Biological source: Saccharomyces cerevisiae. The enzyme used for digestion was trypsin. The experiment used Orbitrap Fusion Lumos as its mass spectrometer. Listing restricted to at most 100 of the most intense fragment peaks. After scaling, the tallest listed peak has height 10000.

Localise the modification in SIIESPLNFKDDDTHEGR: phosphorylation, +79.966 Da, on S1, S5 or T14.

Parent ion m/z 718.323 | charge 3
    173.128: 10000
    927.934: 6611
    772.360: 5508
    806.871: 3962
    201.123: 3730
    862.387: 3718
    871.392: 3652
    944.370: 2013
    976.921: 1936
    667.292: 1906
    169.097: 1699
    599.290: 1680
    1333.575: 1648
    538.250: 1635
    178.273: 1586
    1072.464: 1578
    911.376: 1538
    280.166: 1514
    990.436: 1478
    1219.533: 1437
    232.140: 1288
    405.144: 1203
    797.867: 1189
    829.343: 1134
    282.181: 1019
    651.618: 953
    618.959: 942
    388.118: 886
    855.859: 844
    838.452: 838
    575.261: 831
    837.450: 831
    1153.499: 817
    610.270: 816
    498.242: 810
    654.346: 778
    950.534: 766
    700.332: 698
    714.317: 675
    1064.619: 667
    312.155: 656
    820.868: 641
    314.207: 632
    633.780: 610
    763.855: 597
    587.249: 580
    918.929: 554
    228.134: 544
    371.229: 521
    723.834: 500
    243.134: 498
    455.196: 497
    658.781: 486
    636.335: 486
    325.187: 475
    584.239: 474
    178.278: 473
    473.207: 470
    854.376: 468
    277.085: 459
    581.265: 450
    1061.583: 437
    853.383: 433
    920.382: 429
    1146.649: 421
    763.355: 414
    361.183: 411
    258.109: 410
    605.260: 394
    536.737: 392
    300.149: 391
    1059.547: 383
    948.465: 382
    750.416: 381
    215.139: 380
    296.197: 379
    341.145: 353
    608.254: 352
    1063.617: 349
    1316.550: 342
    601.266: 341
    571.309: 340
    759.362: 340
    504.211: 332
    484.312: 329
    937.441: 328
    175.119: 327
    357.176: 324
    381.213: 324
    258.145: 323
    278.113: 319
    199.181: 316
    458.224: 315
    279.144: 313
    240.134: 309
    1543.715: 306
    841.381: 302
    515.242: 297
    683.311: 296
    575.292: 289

The modification resides on S5; written in full, SIIES(+79.97)PLNFKDDDTHEGR. For b2 at 201.123, y14^2 at 855.859 and y16^2 at 976.921, S5 gives a match and placement on S1 gives none. There is a fit between y11^2 at 667.292, y13^2 at 772.360 and y8 at 944.370 and S5, and none between y11^2 at 667.292, y13^2 at 772.360 and y8 at 944.370 and T14.

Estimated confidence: firm
Marked peaks:
173.128: a2
927.934: y16-H3PO4^2
772.360: y13^2
806.871: y14-H3PO4^2
201.123: b2
871.392: y15-H3PO4^2
944.370: y8
976.921: y16^2
667.292: y11^2
599.290: y5
1333.575: y11
1072.464: y9
911.376: y15-H2O^2
1219.533: y10
232.140: y2
829.343: y7
651.618: y16^3
855.859: y14^2
610.270: y10^2
498.242: y4
714.317: y6
314.207: b3
763.855: y13-H2O^2 isotope
228.134: int. LN
723.834: y12^2
243.134: int. IE
658.781: y11-NH3^2
325.187: int. PLN
920.382: y15^2
763.355: y13-H2O^2
361.183: y3
536.737: y9^2
300.149: y5^2
215.139: int. IE-CO
296.197: b3-H2O
1316.550: y11-NH3
601.266: y10-H2O^2
175.119: y1
1543.715: y13